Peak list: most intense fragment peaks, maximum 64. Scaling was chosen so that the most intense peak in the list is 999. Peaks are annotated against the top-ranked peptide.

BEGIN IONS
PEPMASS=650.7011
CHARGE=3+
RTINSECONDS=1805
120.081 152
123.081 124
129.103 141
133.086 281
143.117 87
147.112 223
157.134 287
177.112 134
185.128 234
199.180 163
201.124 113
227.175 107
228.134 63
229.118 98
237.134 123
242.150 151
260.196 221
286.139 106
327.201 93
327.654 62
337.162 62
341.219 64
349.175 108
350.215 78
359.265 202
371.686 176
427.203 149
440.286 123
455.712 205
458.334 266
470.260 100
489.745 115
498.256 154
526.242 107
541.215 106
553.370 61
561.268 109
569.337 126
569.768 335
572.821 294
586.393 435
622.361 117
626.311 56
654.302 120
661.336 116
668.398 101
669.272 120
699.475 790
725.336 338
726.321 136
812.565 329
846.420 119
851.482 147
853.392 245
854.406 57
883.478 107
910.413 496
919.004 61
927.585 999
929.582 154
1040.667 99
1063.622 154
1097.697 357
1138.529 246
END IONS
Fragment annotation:
129.103: y1-H2O
147.112: y1
157.134: a2
185.128: b2
199.180: internal LL-CO
201.124: internal LD-CO
227.175: internal LL
228.134: internal QV
229.118: internal LD
242.150: internal LQ
260.196: y2
286.139: internal GLD
327.201: internal QVV
327.654: b6++
337.162: internal HQA
341.219: internal LQV
359.265: y3
427.203: b8++
440.286: internal LQVV
455.712: b9++
458.334: y4
470.260: internal DLLQ
526.242: b5
569.768: b11++
586.393: y5
626.311: b12++
654.302: b6
661.336: b7-CH4SO
699.475: y6
725.336: b7
812.565: y7
846.420: b9-CH4SO
851.482: y16-CH4SO++
853.392: b8
883.478: y16++
910.413: b9
919.004: y17++
927.585: y8
1040.667: y9
1097.697: y10
1138.529: b11
Putative peptide: LAM[Oxidation]GHQAQGLDLLQVVLK
Est. probability: 99%
Modified residues: oxidation on M3 | Elemental formula: C86H148N24O25S | Monoisotopic mass: 1949.0768 Da | Error: +2.4 ppm | From protein: Separin (ESPL1, Q14674) | Measured neutral mass: 1949.081 Da | Order taken from the database: M3-H5

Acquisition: The material is from Homo sapiens. Sample details: run type: fraction series; strain: HEK293; material: cells; fraction: 15. Enzymatic digestion was performed using trypsin. Precursor fragmentation: HCD.